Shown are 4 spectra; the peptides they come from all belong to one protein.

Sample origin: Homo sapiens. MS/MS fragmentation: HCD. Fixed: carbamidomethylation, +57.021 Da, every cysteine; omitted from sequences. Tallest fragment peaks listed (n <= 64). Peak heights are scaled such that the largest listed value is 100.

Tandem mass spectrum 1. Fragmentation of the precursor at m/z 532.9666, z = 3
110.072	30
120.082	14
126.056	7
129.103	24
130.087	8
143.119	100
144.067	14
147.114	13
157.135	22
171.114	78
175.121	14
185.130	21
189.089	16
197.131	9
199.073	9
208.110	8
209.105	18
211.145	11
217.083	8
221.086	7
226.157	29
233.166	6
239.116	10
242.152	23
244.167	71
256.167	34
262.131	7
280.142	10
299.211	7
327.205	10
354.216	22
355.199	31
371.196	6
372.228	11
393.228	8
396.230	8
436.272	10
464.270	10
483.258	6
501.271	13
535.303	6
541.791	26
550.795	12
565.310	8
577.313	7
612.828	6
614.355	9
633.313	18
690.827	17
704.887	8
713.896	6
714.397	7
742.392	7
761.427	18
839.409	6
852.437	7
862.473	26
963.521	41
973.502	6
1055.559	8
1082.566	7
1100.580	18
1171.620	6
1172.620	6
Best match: VAALAAHTTFLEQPK
How sure: high, 99%
Marked peaks:
y1	147.114
y2	244.167
y3	372.228
y4	501.271
y5	614.355
y6	761.427
y7	862.473
y8	963.521
y9	1100.580
y9 2+	550.795
y10	1171.620
y13 2+	713.896
b2	171.114
b3	242.152
y1-H2O	129.103
y1-NH3	130.087
y2-H2O	226.157
y3-H2O	354.216
y3-NH3	355.199
y4-H2O	483.258
y9-H2O	1082.566
y9-H2O 2+	541.791
y10-H2O 2+	577.313
y11-H2O 2+	612.828
y13-H2O 2+	704.887
a2	143.119
int AL-CO	157.135
int AL	185.130
int AH	209.105
int HT	239.116
int AAL	256.167
int AAH	280.142
int AALA	327.205
int LEQ	371.196
int LAAH	393.228
immonium H	110.072
immonium F	120.082
y13 2+ 13C	714.397
y10 13C	1172.620

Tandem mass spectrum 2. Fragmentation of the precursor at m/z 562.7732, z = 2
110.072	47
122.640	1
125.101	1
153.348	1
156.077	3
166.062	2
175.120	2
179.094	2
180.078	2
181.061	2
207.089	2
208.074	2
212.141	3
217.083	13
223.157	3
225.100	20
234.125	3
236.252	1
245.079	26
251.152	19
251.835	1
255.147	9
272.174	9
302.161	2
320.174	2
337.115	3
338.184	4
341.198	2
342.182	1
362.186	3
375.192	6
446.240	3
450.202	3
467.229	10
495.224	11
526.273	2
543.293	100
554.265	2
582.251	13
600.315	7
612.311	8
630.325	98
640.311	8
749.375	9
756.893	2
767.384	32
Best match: DELHSPSSPR
How sure: high, 99%
Marked peaks:
y1	175.120
y2	272.174
y4	446.240
y5	543.293
y6	630.325
y7	767.384
b2	245.079
b4	495.224
b5	582.251
y2-NH3	255.147
y3-H2O	341.198
y3-NH3	342.182
y6-H2O	612.311
y7-H2O	749.375
y7-H2O 2+	375.192
a2	217.083
a4	467.229
precursor-NH3 2+	554.265
int HS-H2O	207.089
int LH-CO	223.157
int HS	225.100
int LH	251.152
int LHS-H2O	320.174
int LHS	338.184
immonium H	110.072

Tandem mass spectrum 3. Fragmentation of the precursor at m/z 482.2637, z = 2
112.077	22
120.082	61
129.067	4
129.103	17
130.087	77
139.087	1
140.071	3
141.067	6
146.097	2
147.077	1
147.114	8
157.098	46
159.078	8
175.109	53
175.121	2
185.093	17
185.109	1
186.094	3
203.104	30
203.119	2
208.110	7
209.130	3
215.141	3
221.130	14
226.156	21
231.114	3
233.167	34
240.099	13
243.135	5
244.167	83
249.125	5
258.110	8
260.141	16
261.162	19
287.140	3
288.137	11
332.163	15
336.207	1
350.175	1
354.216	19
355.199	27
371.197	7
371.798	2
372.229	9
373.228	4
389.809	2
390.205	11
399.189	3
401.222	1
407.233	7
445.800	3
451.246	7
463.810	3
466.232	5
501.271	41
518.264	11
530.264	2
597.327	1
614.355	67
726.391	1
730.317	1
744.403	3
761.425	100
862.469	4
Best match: TTFLEQPK
How sure: high, 99%
Marked peaks:
y1	147.114
y2	244.167
y3	372.229
y4	501.271
y5	614.355
y6	761.425
y7	862.469
b2	203.104
b3	350.175
y1-H2O	129.103
y1-NH3	130.087
y2-H2O	226.156
y3-H2O	354.216
y3-NH3	355.199
y5-NH3	597.327
y6-NH3	744.403
b2-H2O	185.093
b3-H2O	332.163
a2	175.109
int LE-CO	215.141
int TF-CO	221.130
int TF-H2O	231.114
int FL-CO	233.167
int EQ-H2O	240.099
int LE	243.135
int TF	249.125
int EQ	258.110
int FL	261.162
int LEQ	371.197
int FLE	390.205
int FLEQ	518.264
immonium F	120.082

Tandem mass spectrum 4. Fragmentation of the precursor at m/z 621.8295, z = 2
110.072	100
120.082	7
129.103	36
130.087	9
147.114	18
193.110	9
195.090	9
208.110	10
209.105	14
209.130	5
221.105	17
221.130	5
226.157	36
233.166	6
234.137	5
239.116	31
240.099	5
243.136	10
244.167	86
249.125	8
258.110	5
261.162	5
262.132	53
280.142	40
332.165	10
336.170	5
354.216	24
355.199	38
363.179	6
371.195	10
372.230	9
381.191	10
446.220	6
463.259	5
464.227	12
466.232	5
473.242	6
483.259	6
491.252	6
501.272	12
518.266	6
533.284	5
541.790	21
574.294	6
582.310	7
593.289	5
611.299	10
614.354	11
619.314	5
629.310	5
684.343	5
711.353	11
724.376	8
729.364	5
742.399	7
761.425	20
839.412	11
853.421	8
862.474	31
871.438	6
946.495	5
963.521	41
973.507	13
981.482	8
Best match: AAHTTFLEQPK
How sure: high, 99%
Marked peaks:
y1	147.114
y2	244.167
y3	372.230
y4	501.272
y5	614.354
y6	761.425
y7	862.474
y8	963.521
b3	280.142
b4	381.191
b6	629.310
b7	742.399
b8	871.438
y1-H2O	129.103
y1-NH3	130.087
y2-H2O	226.157
y3-H2O	354.216
y3-NH3	355.199
y4-H2O	483.259
y8-NH3	946.495
y9-H2O 2+	541.790
b3-H2O	262.132
b4-H2O	363.179
b5-H2O	464.227
b6-H2O	611.299
b7-H2O	724.376
b8-H2O	853.421
b9-H2O	981.482
int AH	209.105
int HT-H2O	221.105
int TF-CO	221.130
int FL-CO	233.166
int HT	239.116
int EQ-H2O	240.099
int LE	243.136
int TF	249.125
int EQ	258.110
int FL	261.162
int LEQ	371.195
int TTFL	463.259
int TFLE	491.252
int FLEQ	518.266
immonium H	110.072
immonium F	120.082

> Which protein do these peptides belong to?
Tumor protein p53-inducible nuclear protein 1 (TP53INP1, Q96A56).

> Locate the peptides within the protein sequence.
DELHSPSSPR (149-158), VAALAAHTTFLEQPK (173-187), AAHTTFLEQPK (177-187), TTFLEQPK (180-187).

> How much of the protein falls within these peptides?
25 out of 240 residues (10%).